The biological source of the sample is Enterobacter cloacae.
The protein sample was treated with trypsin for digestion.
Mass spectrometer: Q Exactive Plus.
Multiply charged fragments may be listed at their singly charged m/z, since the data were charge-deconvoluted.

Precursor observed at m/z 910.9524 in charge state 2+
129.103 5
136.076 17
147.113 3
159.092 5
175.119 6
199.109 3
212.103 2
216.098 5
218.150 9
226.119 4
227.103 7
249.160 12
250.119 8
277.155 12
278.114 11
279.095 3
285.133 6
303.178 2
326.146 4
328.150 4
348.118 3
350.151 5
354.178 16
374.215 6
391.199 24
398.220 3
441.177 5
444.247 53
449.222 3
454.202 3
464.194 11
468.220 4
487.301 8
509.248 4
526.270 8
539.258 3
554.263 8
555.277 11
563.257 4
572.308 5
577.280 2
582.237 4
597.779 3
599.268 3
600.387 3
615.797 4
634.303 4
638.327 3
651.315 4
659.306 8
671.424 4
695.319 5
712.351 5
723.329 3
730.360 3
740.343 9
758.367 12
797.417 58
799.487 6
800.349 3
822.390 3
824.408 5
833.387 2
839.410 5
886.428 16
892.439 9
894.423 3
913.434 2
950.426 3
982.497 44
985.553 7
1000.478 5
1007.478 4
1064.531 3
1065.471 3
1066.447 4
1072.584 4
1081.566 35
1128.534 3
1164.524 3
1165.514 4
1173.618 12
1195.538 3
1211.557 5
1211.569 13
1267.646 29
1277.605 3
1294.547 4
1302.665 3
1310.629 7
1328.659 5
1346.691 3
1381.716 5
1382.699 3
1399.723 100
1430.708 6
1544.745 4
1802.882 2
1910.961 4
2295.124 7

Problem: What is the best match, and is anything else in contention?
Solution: LYNYWVANPQQPEAK
Posterior probability: 99%

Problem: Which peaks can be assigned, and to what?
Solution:
y1-H2O: 129.103
imm(Y): 136.076
y1: 147.113
imm(W): 159.092
PE-CO internal: 199.109
NP internal: 212.103
y2: 218.150
PQ internal: 226.119
PE internal: 227.103
a2: 249.160
YN-CO internal: 250.119
b2: 277.155
YN internal: 278.114
YW internal: 350.151
PQQ internal: 354.178
b3: 391.199
YNY internal: 441.177
y4: 444.247
YWV internal: 449.222
NYW internal: 464.194
NPQQ internal: 468.220
a4: 526.270
b4: 554.263
y5-NH3: 555.277
NYWV internal: 563.257
y5: 572.308
PQQPEA internal: 651.315
a5: 712.351
b5: 740.343
y7: 797.417
b6-NH3: 822.390
b6: 839.410
b7-H2O: 892.439
y9: 982.497
y10-NH3: 1064.531
y10: 1081.566
y11: 1267.646
y12: 1430.708
y13: 1544.745

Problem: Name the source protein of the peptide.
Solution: YecA family protein (TUM16652_37340, A0ABD0BY49), residues 179 to 193 (other genes whose proteins hold it: 1).

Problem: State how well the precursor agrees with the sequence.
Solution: +0.5 ppm, based on a calculated m/z of 910.9519.